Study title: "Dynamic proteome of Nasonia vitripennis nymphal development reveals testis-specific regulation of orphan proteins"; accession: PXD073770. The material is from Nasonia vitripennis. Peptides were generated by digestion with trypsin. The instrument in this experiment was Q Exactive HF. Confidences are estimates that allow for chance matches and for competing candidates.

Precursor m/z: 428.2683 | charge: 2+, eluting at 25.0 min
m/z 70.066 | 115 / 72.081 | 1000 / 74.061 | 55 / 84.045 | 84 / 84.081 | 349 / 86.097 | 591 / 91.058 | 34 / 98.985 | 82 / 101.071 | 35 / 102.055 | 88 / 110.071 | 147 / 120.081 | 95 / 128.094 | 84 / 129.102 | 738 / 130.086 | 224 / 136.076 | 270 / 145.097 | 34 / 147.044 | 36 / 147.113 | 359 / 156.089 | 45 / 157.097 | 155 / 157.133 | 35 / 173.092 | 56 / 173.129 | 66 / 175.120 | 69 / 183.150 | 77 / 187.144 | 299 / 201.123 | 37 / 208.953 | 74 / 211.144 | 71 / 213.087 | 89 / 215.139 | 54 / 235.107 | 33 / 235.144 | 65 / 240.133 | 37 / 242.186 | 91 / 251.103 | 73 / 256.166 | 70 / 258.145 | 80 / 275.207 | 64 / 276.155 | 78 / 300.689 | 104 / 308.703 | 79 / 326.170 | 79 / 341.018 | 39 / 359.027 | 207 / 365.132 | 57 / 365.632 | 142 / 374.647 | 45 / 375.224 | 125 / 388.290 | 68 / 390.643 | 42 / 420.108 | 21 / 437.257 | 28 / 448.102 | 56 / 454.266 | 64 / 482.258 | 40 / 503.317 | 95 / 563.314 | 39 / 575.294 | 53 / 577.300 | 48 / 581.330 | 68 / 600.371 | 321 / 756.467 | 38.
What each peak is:
m/z 70.07: imm P
m/z 72.08: imm V
m/z 84.08: imm K-NH3
m/z 86.10: imm L/I
m/z 129.10: a2+
m/z 130.09: y1-NH3+
m/z 147.11: y1+
m/z 157.10: b2+
m/z 213.09: internal-PD
m/z 242.19: internal-LK
m/z 256.17: b3+
m/z 275.21: y2+
m/z 300.69: y5++
m/z 326.17: internal-PDL
m/z 388.29: y3+
m/z 454.27: internal-PDLK
m/z 503.32: y4+
m/z 563.31: b6-H2O+
m/z 581.33: b6+
m/z 600.37: y5+
m/z 756.47: y7+
Candidates, best first:
#1 VGVPDLKK (99%)
Mods: none
Chemical formula: C39H70N10O11
Precursor mass error: -0.6 ppm
Bond coverage: 7 of 7
Taxon: Nasonia vitripennis
Residues the ladder does not order: none